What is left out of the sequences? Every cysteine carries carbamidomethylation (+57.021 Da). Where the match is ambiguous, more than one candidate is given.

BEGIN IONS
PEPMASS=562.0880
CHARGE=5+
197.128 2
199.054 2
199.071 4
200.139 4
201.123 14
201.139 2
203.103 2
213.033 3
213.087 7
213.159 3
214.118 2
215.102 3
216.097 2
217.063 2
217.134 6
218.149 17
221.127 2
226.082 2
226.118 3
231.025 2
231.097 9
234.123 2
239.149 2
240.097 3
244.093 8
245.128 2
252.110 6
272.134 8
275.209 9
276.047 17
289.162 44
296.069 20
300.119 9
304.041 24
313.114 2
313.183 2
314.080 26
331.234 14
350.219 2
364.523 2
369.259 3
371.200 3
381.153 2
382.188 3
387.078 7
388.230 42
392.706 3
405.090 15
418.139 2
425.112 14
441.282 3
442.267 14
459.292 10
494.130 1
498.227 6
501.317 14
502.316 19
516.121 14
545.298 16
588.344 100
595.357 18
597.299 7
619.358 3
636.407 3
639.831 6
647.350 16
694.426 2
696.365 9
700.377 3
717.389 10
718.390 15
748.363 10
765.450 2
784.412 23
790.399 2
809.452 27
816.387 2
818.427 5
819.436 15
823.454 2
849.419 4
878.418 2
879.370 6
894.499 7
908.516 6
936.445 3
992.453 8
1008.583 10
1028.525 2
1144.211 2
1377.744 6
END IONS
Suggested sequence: DRVYIHPFHLVIHNESTCEQLAK
ID confidence: 0.99
Theoretical neutral mass: 2805.4021 Da; Precursor mass error: +0.6 ppm; Matched intensity: 33%; Bond coverage: 14 of 22; From protein: Angiotensinogen (AGT, P01019); Protein's organism: Homo sapiens; Residues the ladder does not order: D1-R2, Y4-I5, P7-F8, H9-L10, I12-E15, A22-K23
Ion assignments: {"200.139": "y2-H2O", "201.123": "y2-NH3", "218.149": "y2", "272.134": "b2", "331.234": "y3", "350.219": "int HLV", "371.200": "b3", "381.153": "int HNE", "382.188": "int HPF", "392.706": "b6^2", "418.139": "int CEQ", "441.282": "y4-H2O", "442.267": "y4-NH3", "459.292": "y4", "588.344": "y5", "619.358": "a5", "639.831": "b10^2", "647.350": "b5", "748.363": "y6", "784.412": "b6", "849.419": "y7", "936.445": "y8", "1028.525": "b8", "1377.744": "b11"}

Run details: The sample originates from Homo sapiens. Conditions of this sample: material: cerebrospinal fluid. The protease here was trypsin. For these measurements the instrument was Q Exactive. Fragment m/z values are singly charged equivalents where a charge could be assigned, and as recorded otherwise.